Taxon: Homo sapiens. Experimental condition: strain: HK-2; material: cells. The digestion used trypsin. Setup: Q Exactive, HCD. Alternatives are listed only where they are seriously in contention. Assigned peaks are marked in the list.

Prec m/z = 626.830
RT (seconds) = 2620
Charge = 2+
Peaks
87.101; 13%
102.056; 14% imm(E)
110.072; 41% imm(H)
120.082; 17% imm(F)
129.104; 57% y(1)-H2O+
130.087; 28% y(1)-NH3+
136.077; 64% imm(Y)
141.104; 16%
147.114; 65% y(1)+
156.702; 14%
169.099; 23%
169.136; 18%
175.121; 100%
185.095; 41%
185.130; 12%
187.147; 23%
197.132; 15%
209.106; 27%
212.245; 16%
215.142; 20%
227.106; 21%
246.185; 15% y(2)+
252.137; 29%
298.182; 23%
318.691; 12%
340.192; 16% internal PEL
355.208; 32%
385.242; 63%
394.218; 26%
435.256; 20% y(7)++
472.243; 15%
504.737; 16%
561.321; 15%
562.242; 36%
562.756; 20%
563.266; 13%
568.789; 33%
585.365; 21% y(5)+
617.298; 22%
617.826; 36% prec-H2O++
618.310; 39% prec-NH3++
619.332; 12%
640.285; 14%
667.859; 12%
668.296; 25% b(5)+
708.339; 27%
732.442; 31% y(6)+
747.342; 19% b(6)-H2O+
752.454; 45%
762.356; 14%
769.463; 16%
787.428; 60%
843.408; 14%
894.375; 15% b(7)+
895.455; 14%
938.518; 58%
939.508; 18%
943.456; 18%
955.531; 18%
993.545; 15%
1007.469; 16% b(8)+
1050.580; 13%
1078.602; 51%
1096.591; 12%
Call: YGYHFPELVK 99%
Chemical formula: C62H85N13O15 | Monoisotopic mass: 1251.6288 Da | Bonds covered: 6 of 9 | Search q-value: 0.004 | Taxon: Homo sapiens